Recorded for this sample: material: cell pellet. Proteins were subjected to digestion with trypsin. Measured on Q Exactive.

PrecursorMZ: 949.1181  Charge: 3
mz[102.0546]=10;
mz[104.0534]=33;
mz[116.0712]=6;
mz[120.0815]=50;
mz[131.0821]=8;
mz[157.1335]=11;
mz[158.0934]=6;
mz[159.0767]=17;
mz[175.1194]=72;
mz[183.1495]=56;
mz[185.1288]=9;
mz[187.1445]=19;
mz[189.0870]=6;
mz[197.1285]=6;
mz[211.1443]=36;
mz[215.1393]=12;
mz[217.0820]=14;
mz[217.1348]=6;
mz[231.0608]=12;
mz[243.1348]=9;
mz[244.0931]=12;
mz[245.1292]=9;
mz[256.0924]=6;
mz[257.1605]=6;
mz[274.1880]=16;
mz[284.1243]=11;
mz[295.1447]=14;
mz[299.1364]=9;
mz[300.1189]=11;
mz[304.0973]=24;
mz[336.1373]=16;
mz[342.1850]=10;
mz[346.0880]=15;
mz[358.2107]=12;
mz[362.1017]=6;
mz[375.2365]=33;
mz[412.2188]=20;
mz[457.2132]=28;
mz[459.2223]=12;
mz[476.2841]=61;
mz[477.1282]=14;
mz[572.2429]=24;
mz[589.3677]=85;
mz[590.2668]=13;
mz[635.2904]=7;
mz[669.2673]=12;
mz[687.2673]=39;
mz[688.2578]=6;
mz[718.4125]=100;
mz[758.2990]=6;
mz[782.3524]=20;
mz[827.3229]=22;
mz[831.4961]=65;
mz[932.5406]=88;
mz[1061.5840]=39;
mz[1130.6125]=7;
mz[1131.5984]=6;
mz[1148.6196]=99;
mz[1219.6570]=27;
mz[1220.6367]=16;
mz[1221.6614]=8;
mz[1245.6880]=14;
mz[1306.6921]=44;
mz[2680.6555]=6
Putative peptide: LADGMFFPIMDDDASASETLELTTVR, 0.99
Elemental formula: C123H193N29O44S2 | Share of listed intensity explained: 88% | Bonds covered: 15 of 25 | Source protein: LysM domain-containing protein (HMPREF9195_00644, A0AA87TFU2)
Assignments:
mz[102.0546]=10 = Imm-E;
mz[104.0534]=33 = Imm-M;
mz[116.0712]=6 = unassigned;
mz[120.0815]=50 = Imm-F;
mz[131.0821]=8 = internal AS-CO;
mz[157.1335]=11 = a2+;
mz[158.0934]=6 = y1-NH3+;
mz[159.0767]=17 = internal AS;
mz[175.1194]=72 = y1+;
mz[183.1495]=56 = internal PI-CO;
mz[185.1288]=9 = b2+;
mz[187.1445]=19 = internal TL-CO;
mz[189.0870]=6 = internal SE-CO;
mz[197.1285]=6 = internal TL-H2O;
mz[211.1443]=36 = internal PI;
mz[215.1393]=12 = internal TL;
mz[217.0820]=14 = internal SE;
mz[217.1348]=6 = internal FP-CO;
mz[231.0608]=12 = internal DD;
mz[243.1348]=9 = internal LE;
mz[244.0931]=12 = internal ADG;
mz[245.1292]=9 = internal FP;
mz[256.0924]=6 = unassigned;
mz[257.1605]=6 = y2-NH3+;
mz[274.1880]=16 = y2+;
mz[284.1243]=11 = unassigned;
mz[295.1447]=14 = internal FF;
mz[299.1364]=9 = unassigned;
mz[300.1189]=11 = unassigned;
mz[304.0973]=24 = internal DGM;
mz[336.1373]=16 = internal GMF;
mz[342.1850]=10 = internal PIM;
mz[346.0880]=15 = internal DDD;
mz[358.2107]=12 = y3-NH3+;
mz[362.1017]=6 = internal MDD;
mz[375.2365]=33 = y3+;
mz[412.2188]=20 = unassigned;
mz[457.2132]=28 = internal PIMD;
mz[459.2223]=12 = unassigned;
mz[476.2841]=61 = y4+;
mz[477.1282]=14 = internal MDDD;
mz[572.2429]=24 = internal PIMDD;
mz[589.3677]=85 = y5+;
mz[590.2668]=13 = unassigned;
mz[635.2904]=7 = b6+;
mz[669.2673]=12 = unassigned;
mz[687.2673]=39 = internal PIMDDD;
mz[688.2578]=6 = unassigned;
mz[718.4125]=100 = y6+;
mz[758.2990]=6 = unassigned;
mz[782.3524]=20 = b7+;
mz[827.3229]=22 = unassigned;
mz[831.4961]=65 = y7+;
mz[932.5406]=88 = y8+;
mz[1061.5840]=39 = y9+;
mz[1130.6125]=7 = y10-H2O+;
mz[1131.5984]=6 = y10-NH3+;
mz[1148.6196]=99 = y10+;
mz[1219.6570]=27 = y11+;
mz[1220.6367]=16 = unassigned;
mz[1221.6614]=8 = unassigned;
mz[1245.6880]=14 = unassigned;
mz[1306.6921]=44 = y12+;
mz[2680.6555]=6 = unassigned